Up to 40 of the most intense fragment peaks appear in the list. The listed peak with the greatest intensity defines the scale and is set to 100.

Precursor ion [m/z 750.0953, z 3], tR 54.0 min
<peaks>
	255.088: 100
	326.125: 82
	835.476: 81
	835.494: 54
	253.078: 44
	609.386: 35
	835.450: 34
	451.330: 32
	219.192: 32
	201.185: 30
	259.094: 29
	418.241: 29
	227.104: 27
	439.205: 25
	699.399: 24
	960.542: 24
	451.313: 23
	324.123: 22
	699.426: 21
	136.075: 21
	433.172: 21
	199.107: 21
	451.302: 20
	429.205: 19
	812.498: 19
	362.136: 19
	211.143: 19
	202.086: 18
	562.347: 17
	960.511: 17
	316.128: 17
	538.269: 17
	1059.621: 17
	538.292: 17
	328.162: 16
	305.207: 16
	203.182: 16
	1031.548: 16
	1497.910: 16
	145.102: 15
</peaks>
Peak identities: 835.476 y5, 609.386 y3, 418.241 y5 2+, 451.313 y1, 429.205 b4, 202.086 b2, 316.128 b3, 1031.548 b10
Ranking:
#1 SNNLLFVSGVLGLVPETGK[iTRAQ8plex], probability 85%
#2 other, probability 15%
Mass error: -6.3 ppm | Bonds covered: 7 of 18 | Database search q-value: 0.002 | Neutral mass: 2247.264 Da | Residues whose order the peaks leave open: S1-N2, L5-V10, L11-V14, P15-E16, T17-G18

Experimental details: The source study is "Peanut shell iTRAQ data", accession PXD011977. Organism(s): Arachis hypogaea. Sample details: run type: fraction series; material: shell; extract: high-pH reversed-phase peptide fraction; itraq channels: mixed treatment conditions. Digested with trypsin. Instrument used: TripleTOF 5600.